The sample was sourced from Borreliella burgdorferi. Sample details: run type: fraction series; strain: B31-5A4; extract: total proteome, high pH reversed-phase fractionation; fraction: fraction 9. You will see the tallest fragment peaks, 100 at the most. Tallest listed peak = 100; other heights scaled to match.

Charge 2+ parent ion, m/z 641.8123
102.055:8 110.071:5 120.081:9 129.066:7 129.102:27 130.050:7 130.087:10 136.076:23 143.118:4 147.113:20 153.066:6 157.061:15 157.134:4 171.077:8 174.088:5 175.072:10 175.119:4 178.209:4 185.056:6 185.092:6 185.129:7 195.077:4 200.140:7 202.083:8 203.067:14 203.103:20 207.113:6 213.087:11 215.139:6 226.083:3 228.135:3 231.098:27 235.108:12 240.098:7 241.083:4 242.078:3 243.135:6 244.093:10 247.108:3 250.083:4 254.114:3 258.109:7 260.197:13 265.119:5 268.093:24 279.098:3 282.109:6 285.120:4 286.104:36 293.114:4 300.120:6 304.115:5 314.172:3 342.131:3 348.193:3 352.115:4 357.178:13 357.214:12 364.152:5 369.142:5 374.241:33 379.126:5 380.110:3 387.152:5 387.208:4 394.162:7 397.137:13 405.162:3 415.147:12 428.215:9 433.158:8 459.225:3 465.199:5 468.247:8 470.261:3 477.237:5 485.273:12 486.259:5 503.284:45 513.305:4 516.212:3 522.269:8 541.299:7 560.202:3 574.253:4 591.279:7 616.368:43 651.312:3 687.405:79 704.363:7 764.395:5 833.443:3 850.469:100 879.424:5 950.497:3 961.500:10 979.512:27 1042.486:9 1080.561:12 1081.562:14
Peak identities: 102.055 = immonium E, 129.102 = y_1-H2O, 130.087 = y_1-NH3, 136.076 = immonium Y, 147.113 = y_1, 157.134 = internal-AI-CO, 175.072 = a_2, 185.056 = b_2-H2O, 185.129 = internal-AI, 200.140 = internal-NL-CO, 203.067 = b_2, 203.103 = internal-TE-CO, 207.113 = internal-YA-CO, 213.087 = internal-TE-H2O, 215.139 = internal-IE-CO, 226.083 = internal-EN-H2O, 228.135 = internal-NL, 231.098 = internal-TE, 235.108 = internal-YA, 243.135 = internal-IE, 244.093 = internal-EN, 260.197 = y_2, 265.119 = internal-EY-CO, 286.104 = b_3-H2O, 293.114 = internal-EY, 304.115 = b_3, 314.172 = internal-AIE, 348.193 = internal-YAI, 357.178 = internal-IEN, 357.214 = y_3-NH3, 364.152 = internal-EYA, 374.241 = y_3, 394.162 = internal-TEY, 405.162 = a_4, 415.147 = b_4-H2O, 428.215 = internal-AIEN, 433.158 = b_4, 465.199 = internal-TEYA, 470.261 = internal-IENL, 477.237 = internal-EYAI, 485.273 = y_4-H2O, 486.259 = y_4-NH3, 503.284 = y_4, 616.368 = y_5, 687.405 = y_6, 833.443 = y_7-NH3, 850.469 = y_7, 961.500 = y_8-H2O, 979.512 = y_8, 1080.561 = y_9, 1081.562 = y_9 iso1
Peptide: N[+0.9840]STEYAIENLK
Estimated confidence: very high
Mods: deamidation on N1 | Molecular formula: C55H87N13O22 | Mass error: +0.9 ppm | Explained intensity: 73% | Measured neutral mass: 1281.610 Da | Order not fixed by the main ion series: N1-S2